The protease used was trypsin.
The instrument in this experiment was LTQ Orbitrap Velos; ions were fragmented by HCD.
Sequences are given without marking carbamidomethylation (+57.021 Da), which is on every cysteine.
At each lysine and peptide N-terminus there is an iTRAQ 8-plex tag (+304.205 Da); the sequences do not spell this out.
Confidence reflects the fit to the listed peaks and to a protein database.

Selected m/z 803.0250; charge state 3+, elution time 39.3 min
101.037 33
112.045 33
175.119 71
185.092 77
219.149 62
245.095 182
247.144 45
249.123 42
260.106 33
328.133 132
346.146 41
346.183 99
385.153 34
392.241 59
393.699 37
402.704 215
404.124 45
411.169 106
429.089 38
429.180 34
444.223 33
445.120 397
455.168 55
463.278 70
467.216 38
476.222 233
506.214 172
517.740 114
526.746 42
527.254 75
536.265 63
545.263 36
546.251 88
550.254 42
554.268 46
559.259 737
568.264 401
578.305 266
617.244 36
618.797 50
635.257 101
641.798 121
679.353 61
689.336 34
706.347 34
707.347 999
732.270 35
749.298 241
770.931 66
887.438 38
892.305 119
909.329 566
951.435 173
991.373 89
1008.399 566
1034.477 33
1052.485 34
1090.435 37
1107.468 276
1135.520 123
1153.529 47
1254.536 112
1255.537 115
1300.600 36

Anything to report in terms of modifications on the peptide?
Yes, the peptide bears oxidation on M6.

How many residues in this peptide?
Residue count: 18.

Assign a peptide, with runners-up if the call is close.
SADEPM(ox)TTFVVCNECGNR (99%)

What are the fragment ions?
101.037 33 [?]
112.045 33 [?]
175.119 71 [y1]
185.092 77 [?]
219.149 62 [int FV-CO]
245.095 182 [y4-NH3++]
247.144 45 [int FV]
249.123 42 [int TF]
260.106 33 [int VC]
328.133 132 [int PM(ox)T-H2O]
346.146 41 [int PM(ox)T]
346.183 99 [y3]
385.153 34 [?]
392.241 59 [b1]
393.699 37 [?]
402.704 215 [?]
404.124 45 [int CNE]
411.169 106 [?]
429.089 38 [?]
429.180 34 [?]
444.223 33 [?]
445.120 397 [?]
455.168 55 [y7++]
463.278 70 [b2]
467.216 38 [?]
476.222 233 [?]
506.214 172 [y4]
517.740 114 [?]
526.746 42 [?]
527.254 75 [?]
536.265 63 [?]
545.263 36 [?]
546.251 88 [?]
550.254 42 [?]
554.268 46 [?]
559.259 737 [?]
568.264 401 [?]
578.305 266 [b3]
617.244 36 [y5-H2O]
618.797 50 [?]
635.257 101 [y5]
641.798 121 [?]
679.353 61 [a4]
689.336 34 [b4-H2O]
706.347 34 [?]
707.347 999 [b4]
732.270 35 [y6-NH3]
749.298 241 [y6]
770.931 66 [?]
887.438 38 [b6-CH4SO]
892.305 119 [y7-NH3]
909.329 566 [y7]
951.435 173 [b6]
991.373 89 [y8-NH3]
1008.399 566 [y8]
1034.477 33 [b7-H2O]
1052.485 34 [b7]
1090.435 37 [y9-NH3]
1107.468 276 [y9]
1135.520 123 [b8-H2O]
1153.529 47 [b8]
1254.536 112 [y10]
1255.537 115 [y10 isotope]
1300.600 36 [b9]

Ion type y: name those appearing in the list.
y1, y3, y4, y5, y6, y7, y8, y9 and y10.

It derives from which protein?
Transcription elongation factor A protein 1 (Tcea1, Q4KLL0, Rattus norvegicus), residues 280 to 297.

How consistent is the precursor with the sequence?
The m/z should be 803.0258 in theory, so the error is -1.0 ppm.

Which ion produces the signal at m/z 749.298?
The ion at m/z 749.298 is y6, corresponding to the last 6 residues (NECGNR), charge 1+.